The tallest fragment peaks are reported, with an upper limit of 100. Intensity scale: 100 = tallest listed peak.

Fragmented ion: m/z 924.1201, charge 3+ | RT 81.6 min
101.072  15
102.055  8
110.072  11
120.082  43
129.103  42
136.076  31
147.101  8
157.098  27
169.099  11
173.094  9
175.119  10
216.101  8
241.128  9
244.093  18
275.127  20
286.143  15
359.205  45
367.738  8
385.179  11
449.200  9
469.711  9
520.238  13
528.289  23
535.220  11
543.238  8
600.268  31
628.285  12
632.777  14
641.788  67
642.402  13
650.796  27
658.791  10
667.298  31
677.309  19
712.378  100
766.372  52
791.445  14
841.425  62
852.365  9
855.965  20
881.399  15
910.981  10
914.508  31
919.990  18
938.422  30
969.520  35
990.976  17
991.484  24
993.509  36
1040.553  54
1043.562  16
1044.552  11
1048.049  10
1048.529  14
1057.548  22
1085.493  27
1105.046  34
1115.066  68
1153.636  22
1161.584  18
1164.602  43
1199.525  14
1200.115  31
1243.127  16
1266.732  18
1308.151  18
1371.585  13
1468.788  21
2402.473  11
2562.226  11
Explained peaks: [(101.072, "immonium Q"), (102.055, "immonium E"), (129.103, "a2"), (136.076, "immonium Y"), (157.098, "b2"), (175.119, "y1"), (286.143, "b3"), (359.205, "y3"), (449.200, "b4"), (642.402, "y6"), (677.309, "b6"), (914.508, "y9"), (990.976, "y18++"), (991.484, "y18++ 13C"), (1043.562, "y10"), (1105.046, "y20++"), (1161.584, "y21++"), (1199.525, "b10"), (1243.127, "y22++")]
Peptide: GVEYLDLEEEQLSSLEGSQGLIPSR + a sodium ion in place of a proton (+21.982 Da) (site open) (confidence 90%)
Species: Saccharomyces cerevisiae
Neutral mass: 2769.338 Da

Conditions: Sample source (organism): Saccharomyces cerevisiae. Sample conditions: material: mitochondria; genotype: fmp40 deletion; method: Orbitrap Exploris 480, DDA positive mode. The proteins were cleaved with trypsin. Fragmentation was carried out by HCD.